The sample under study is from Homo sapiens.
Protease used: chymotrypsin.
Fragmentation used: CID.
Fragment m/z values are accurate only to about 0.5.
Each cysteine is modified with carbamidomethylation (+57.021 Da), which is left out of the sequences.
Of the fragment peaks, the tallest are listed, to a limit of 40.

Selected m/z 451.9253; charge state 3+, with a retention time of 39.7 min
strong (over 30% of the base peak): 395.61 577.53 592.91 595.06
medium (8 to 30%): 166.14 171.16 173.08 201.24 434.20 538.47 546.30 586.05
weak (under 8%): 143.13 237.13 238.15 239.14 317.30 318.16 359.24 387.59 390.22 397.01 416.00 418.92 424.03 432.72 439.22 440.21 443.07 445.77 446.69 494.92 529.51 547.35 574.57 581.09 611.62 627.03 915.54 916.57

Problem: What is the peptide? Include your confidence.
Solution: TVTHPVVRNALF (prob. 0.99)

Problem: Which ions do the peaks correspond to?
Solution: 166.14 y1 | 173.08 a2 | 201.24 b2 | 439.22 b4 | 445.77 b8++ | 538.47 b10++ | 577.53 y10++ | 586.05 b11-H2O++ | 595.06 b11++ | 627.03 y11++ | 915.54 y8 | 916.57 y8 isotope

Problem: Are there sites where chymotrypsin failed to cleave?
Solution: The missed-cleavage count is 1, with no cut after L11.

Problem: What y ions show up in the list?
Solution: y1, y8, y10 and y11.

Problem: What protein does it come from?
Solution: Alpha-2-macroglobulin (A2M, P01023), residues 1115 to 1126.

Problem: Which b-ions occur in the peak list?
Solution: b2, b4, b8, b10 and b11.